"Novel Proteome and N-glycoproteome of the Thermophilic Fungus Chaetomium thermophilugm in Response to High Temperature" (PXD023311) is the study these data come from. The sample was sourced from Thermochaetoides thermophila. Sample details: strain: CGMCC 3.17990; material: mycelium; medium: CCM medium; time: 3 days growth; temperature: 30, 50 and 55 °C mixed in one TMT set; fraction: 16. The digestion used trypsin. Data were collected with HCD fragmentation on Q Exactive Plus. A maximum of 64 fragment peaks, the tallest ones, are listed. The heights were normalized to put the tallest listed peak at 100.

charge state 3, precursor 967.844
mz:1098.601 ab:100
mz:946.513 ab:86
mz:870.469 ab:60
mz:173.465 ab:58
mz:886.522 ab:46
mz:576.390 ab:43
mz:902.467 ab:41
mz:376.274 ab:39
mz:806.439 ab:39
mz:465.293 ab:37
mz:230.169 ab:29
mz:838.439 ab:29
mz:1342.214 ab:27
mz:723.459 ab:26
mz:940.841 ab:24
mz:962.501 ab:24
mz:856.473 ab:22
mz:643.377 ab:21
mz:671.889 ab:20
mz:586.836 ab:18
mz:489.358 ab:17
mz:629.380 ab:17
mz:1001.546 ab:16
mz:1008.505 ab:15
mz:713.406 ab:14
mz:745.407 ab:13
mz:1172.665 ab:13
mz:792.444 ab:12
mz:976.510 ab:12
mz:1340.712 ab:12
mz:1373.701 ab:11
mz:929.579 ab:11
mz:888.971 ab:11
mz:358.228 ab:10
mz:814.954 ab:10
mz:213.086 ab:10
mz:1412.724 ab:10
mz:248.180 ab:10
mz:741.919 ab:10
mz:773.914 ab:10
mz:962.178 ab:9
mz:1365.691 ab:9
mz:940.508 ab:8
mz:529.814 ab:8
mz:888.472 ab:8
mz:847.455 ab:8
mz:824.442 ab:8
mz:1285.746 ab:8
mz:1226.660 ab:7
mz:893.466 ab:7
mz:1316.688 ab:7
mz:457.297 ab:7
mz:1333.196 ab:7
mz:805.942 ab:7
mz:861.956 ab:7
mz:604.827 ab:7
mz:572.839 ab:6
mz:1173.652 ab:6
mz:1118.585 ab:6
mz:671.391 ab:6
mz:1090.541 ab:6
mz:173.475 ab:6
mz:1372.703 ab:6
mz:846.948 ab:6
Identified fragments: 376.274 y1 +K(+229.16) | 489.358 y2 +L | 576.390 y3 +S | 723.459 y4 +F | 886.522 y5 +Y | 1001.546 y6 +D | 1098.601 y7 +P | 1226.660 y8 +Q | 1412.724 y10 +GE | 358.228 b1 +(+229.16)-Q | 457.297 b2 +V | 929.579 b4 +K(+229.16)D | 465.293 b4^2+ | 529.814 b5^2+ +E | 1172.665 b6 +N | 586.836 b6^2+ | 1285.746 b7 +L | 643.377 b7^2+ | 671.889 b8^2+ +G | 745.407 b9^2+ +M(+15.99) | 773.914 b10^2+ +G | 838.439 b11^2+ +E | 902.467 b12^2+ +Q | 1008.505 b14^2+ +PD | 604.827 y8-H2O^2+ | 893.466 b12-H2O^2+ | 946.513 precursor-CH4SO^3+ | 962.178 precursor-NH3^3+ | 213.086 int PD | 230.169 intact tag
Top candidate: (+229.16)-QVK(+229.16)DENLGM(+15.99)GEQPDYFSLK(+229.16), 99%
PTMs: a TMT 6/10/11-plex tag on the N-terminus, a TMT 6/10/11-plex tag on K3, oxidation on M9 and a TMT 6/10/11-plex tag on K19
Molecular formula: C120[13C]12H208N27[15N]3O40S
Theoretical neutral mass: 2900.5198 Da
Bonds covered: 17 of 18
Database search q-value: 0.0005
Protein: Replication protein A subunit (CTHT_0051760, G0SDH1)
Residues: 448-466
Measured neutral mass: 2900.510 Da
Order not shown by the fragments: K3-D4